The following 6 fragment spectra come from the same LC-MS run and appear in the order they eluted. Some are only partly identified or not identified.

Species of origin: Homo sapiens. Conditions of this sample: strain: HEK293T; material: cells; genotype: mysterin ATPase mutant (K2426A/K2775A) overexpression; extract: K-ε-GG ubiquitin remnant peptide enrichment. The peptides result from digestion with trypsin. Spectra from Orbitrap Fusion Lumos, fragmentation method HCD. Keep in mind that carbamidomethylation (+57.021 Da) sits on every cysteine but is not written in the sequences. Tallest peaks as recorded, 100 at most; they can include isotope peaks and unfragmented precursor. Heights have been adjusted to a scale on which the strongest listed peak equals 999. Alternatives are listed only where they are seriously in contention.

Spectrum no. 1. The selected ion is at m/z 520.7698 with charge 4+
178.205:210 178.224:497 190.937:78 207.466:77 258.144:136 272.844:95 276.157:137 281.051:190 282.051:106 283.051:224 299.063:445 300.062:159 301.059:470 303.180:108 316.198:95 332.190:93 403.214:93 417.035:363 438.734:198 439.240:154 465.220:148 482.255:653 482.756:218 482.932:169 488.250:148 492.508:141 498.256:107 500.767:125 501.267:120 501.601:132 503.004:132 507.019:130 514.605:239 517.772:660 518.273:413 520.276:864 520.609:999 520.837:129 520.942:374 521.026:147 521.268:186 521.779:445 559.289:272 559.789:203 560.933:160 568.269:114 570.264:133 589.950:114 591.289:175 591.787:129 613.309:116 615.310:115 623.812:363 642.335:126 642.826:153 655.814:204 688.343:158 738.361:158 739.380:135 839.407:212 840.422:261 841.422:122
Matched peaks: nothing assigned
Peptide matches: none found

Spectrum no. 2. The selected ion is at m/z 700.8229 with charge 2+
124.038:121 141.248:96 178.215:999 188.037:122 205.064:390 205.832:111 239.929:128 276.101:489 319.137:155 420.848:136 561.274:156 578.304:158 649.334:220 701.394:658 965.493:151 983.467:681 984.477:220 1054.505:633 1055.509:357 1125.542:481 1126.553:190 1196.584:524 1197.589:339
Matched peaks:
578.304 → y4
649.334 → y5
983.467 → y8
1054.505 → y9
1125.542 → y10
1196.584 → y11
205.064 → b2
276.101 → b3
561.274 → y4-NH3
984.477 → y8 iso1
1055.509 → y9 iso1
1126.553 → y10 iso1
1197.589 → y11 iso1
Peptide matches:
- GM[Oxidation]AAAGNYAW[Trp->Kynurenin]VNR (confidence 0.85)
- none of these (confidence 0.15)
Mods: oxidation on M2 and oxidation to kynurenine on W10
Bond coverage: 6 of 12
Taxon: Homo sapiens
Stretches of unproven order: G1-M2, G6-Y8, W10-R13

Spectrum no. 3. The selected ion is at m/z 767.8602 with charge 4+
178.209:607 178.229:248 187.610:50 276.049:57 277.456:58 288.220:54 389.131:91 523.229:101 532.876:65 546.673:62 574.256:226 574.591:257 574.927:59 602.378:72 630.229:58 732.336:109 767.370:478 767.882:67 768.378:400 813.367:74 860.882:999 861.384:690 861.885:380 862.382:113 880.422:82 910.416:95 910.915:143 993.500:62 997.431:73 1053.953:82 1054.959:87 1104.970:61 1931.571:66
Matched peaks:
732.336 → y13²⁺
860.882 → y15²⁺
574.256 → y15³⁺
910.416 → y16²⁺
1053.953 → y19²⁺
389.131 → TN[Deamidated]GD internal
574.591 → y15³⁺ iso1
574.927 → y15³⁺ iso2
861.384 → y15²⁺ iso1
861.885 → y15²⁺ iso2
862.382 → y15²⁺ iso3
910.915 → y16²⁺ iso1
Peptide matches:
- K[GG]FLVTSATN[Deamidated]GDVPCSDTTGIQEDADRR (confidence 0.60)
- none of these (confidence 0.40)

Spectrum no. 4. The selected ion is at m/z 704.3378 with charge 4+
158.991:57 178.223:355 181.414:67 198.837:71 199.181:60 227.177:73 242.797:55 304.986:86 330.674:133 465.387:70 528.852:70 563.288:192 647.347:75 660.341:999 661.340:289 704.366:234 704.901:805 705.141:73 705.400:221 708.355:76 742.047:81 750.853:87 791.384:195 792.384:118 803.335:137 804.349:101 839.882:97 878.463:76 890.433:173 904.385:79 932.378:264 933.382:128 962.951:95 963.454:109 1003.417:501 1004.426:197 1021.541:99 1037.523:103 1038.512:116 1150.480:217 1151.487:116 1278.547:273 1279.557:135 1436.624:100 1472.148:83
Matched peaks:
563.288 → y5
660.341 → y6
330.674 → y6²⁺
791.384 → y7
1037.523 → y9
803.335 → b6
932.378 → b7
1003.417 → b8
1150.480 → b9
1278.547 → b10
1436.624 → b12
839.882 → b13²⁺
962.951 → b15²⁺
904.385 → a7
661.340 → y6 iso1
792.384 → y7 iso1
933.382 → b7 iso1
963.454 → b15²⁺ iso1
1004.426 → b8 iso1
1151.487 → b9 iso1
1279.557 → b10 iso1
Peptide matches:
- RLDECEEAFQGTK[GG]VFVMPN[Deamidated]GMLK (confidence 0.75)
- none of these (confidence 0.25)

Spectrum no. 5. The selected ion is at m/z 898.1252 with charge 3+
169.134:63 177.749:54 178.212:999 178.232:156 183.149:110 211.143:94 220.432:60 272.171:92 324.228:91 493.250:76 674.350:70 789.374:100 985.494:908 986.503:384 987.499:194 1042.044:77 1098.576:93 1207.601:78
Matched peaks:
674.350 → y5
789.374 → y6
985.494 → y8
493.250 → y8²⁺
1098.576 → y9
211.143 → b2
324.228 → b3
183.149 → a2
986.503 → y8 iso1
987.499 → y8 iso2
Peptide matches:
- PILYSNWLSK[GG]DYIPVDQEELR (confidence 0.90)
Mods: a diglycine remnant of ubiquitin on K10
Bond coverage: 6 of 20
Taxon: Homo sapiens
Stretches of unproven order: P1-I2, Y4-Y12, P14-V15, Q17-R21

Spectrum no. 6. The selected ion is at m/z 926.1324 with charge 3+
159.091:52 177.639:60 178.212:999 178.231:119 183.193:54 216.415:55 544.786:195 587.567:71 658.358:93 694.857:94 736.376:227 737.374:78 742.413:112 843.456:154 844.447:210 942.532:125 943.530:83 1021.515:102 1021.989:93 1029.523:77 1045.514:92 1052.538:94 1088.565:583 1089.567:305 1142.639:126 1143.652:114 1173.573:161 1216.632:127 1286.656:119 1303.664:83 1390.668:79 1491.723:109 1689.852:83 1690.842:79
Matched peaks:
742.413 → y6
843.456 → y7
942.532 → y8
1142.639 → y10
1052.538 → y17²⁺
159.091 → imm W
943.530 → y8 iso1
1143.652 → y10 iso1
Peptide matches:
- QDEWIKFDDDK[GG]VSIVTPEDILR isolated at M+1 (confidence 0.30)
- QDEWIK[GG]FDDDKVSIVTPEDILR isolated at M+1 (confidence 0.30)
- none of these (confidence 0.40)
These differ only in where the modification sits.